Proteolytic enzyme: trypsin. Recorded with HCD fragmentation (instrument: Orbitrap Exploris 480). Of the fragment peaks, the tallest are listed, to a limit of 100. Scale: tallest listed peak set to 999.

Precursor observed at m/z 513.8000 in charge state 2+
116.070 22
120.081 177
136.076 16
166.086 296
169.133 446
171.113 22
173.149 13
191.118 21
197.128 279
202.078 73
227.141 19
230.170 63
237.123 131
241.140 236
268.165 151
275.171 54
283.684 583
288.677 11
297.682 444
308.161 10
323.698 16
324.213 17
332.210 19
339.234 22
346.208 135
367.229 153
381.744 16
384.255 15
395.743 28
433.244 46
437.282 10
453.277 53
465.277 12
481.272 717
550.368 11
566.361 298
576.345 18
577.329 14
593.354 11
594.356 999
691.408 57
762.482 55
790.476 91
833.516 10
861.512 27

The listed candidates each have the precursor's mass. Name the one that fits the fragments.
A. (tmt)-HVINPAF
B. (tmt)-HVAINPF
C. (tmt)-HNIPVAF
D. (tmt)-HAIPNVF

(tmt)-HNIPVAF, listed as C. The b and y ion matches total 6 for A, 3 for B, 11 for C and 3 for D.

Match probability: 99%
Labelled peaks:
120.081: imm. F
166.086: y1
169.133: internal-PV-CO
171.113: internal-VA
197.128: internal-PV
230.170: whole tag
237.123: y2
268.165: internal-PVA
339.234: a1
346.208: b4 2+
367.229: b1
395.743: b5 2+
433.244: y4
453.277: a2
481.272: b2
566.361: a3
576.345: b3-H2O
577.329: b3-NH3
594.356: b3
691.408: b4
762.482: a5
790.476: b5
833.516: a6
861.512: b6